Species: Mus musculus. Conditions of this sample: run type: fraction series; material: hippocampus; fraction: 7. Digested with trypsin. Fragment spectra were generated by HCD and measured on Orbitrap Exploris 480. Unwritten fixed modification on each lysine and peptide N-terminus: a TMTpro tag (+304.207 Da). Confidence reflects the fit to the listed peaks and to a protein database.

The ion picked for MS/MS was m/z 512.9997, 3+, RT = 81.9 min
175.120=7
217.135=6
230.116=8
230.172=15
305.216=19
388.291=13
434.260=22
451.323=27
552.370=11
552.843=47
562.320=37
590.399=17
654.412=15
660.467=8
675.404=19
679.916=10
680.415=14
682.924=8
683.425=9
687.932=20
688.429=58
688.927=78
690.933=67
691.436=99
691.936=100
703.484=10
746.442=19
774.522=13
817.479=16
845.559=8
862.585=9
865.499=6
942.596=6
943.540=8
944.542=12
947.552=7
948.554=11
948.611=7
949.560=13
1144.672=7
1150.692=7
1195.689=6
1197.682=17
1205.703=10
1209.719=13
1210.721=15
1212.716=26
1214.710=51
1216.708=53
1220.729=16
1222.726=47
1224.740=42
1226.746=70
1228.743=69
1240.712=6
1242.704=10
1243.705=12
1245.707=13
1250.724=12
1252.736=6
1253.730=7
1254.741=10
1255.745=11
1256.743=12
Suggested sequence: EQLAALRK
Match confidence: very likely, 90%
Formula: C56[13C]14H123N15[15N]4O18 | Calculated mass: 1535.9645 Da | Error: +8.3 ppm | Matched intensity: 16% | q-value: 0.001 | Protein match: ATPase inhibitor, mitochondrial (Atp5if1, O35143) | Taxon: Mus musculus
Peaks accounted for: y1 451.323, y5 862.585, y7²⁺ 552.370, b1 434.260, b2 562.320, b3 675.404, b4 746.442, b5 817.479, y2-NH3 590.399, y3-NH3 703.484, y4-NH3 774.522, y5-NH3 845.559, intact tag 305.216